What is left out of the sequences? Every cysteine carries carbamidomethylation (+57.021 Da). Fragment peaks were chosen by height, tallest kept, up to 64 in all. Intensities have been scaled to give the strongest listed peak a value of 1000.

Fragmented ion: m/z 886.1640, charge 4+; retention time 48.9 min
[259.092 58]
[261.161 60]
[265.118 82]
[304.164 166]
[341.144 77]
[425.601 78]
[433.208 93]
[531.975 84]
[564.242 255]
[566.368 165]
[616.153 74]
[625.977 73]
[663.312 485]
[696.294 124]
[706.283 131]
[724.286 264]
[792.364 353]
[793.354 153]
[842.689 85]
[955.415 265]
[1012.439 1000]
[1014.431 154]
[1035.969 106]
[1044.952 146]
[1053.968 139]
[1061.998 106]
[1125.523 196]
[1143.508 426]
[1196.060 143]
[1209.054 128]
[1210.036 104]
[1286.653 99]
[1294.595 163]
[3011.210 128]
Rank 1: EAEEQHPEAVNWEDRPSTPTILGYEVMEER
Match probability: 0.90
Alternative assignments: none in contention
Modifications: none; Error: +4.7 ppm; Explained intensity: 66%; Cleavages seen: 9 of 29; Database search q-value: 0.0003; Protein match: Sorting nexin-16 (Snx16, Q8C080); Residues: 92-121; Neutral mass: 3540.627 Da
Identified fragments: 304.16: y2, 433.21: y3, 564.24: y4, 663.31: y5, 792.36: y6, 955.42: y7, 1012.44: y8, 1125.52: y9, 724.29: b6, 1209.05: b21++, 706.28: b6-H2O, 1044.95: b18-NH3++, 1143.51: b20-H2O++, 696.29: a6, 259.09: internal EE

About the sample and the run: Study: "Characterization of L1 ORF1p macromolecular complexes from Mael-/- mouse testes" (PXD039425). The sample comes from Mus musculus. Sample details: strain: C57BL/6; material: testis extract; genotype: Mael knockout; time: 3 months of age; treatment: anti-ORF1p immunoprecipitation; rnase treatment: none. Proteolytic enzyme: trypsin. Fragmentation was carried out by HCD, with Q Exactive as the instrument.